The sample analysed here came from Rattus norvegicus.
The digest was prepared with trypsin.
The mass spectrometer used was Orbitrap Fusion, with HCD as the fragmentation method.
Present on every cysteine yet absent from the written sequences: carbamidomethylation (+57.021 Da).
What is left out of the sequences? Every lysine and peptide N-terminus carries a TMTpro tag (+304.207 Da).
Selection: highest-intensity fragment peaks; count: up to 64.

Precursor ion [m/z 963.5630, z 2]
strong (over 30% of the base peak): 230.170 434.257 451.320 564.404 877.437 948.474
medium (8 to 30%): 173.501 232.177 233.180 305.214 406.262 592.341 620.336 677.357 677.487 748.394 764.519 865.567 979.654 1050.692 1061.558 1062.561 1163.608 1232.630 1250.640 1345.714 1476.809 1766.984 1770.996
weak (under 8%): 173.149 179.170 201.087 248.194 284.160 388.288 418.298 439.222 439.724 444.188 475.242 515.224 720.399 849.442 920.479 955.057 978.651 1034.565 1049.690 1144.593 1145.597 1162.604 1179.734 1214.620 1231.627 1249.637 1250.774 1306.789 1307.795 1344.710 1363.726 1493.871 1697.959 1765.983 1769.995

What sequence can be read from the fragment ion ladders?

The uncharged mass of the precursor at m/z 963.5630 (2+) is 1925.111 Da.

Stepping through the y ions from the C-terminus, beginning from water plus a proton (19.018):
y1 451.320: +432.302 = K(+304.21)
y2 564.404: +113.084 = L/I
y3 677.487: +113.083 = L/I
y4 764.519: +87.032 = S
y5 865.567: +101.048 = T
y6 978.651: +113.084 = L/I
y7 1049.690: +71.039 = A
y ion 1306.789: +257.099 = a gap that may be A + W, or C(+57.02) + P, or E + Q (this step gives no order)
Interval from the last y ion to the full peptide (MH+): 619.33 = a gap that may be E + W, after taking off the terminal +304.21 (this step gives no order)

b series, read from the N-terminus, beginning at a proton (1.007):
b1 434.257: +433.250 = E with the terminal +304.21
b2 620.336: +186.079 = W
b3 677.357: +57.021 = G
b4 748.394: +71.037 = A
b5 877.437: +129.043 = E
b6 948.474: +71.037 = A
b7 1061.558: +113.084 = L/I
b8 1162.604: +101.046 = T
b9 1249.637: +87.033 = S
Last b ion to whole peptide (MH+, less water): 658.47 = a stretch that the mass alone does not identify

The peptide EWGAEALTSLIK is the match, with a theoretical mass of 1925.112 Da. Note that the steps do not separate L from I.

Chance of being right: 0.99
Fragment ions: 451.320 [y1+]; 434.257 [b1+]; 564.404 [y2+]; 948.474 [b6+]; 877.437 [b5+]; 305.214 [cleaved tag]; 677.357 [b3+]; 748.394 [b4+]; 1062.561 [b7+ iso1]; 620.336 [b2+]; 764.519 [y4+]; 406.262 [a1+]; 865.567 [y5+]; 1061.558 [b7+]; 677.487 [y3+]; 592.341 [a2+]; 979.654 [y6+ iso1]; 978.651 [y6+]; 720.399 [a4+]; 1162.604 [b8+]; 1307.795 [y10+ iso1]; 1231.627 [b9-H2O+]; 849.442 [a5+]; 1145.597 [b8-H2O+ iso1]; 1049.690 [y7+]; 1344.710 [b10-H2O+]; 1144.593 [b8-H2O+]; 1306.789 [y10+]; 920.479 [a6+]; 444.188 [internal WGAE]; 1249.637 [b9+]; 955.057 [precursor-NH3++]; 201.087 [internal AE]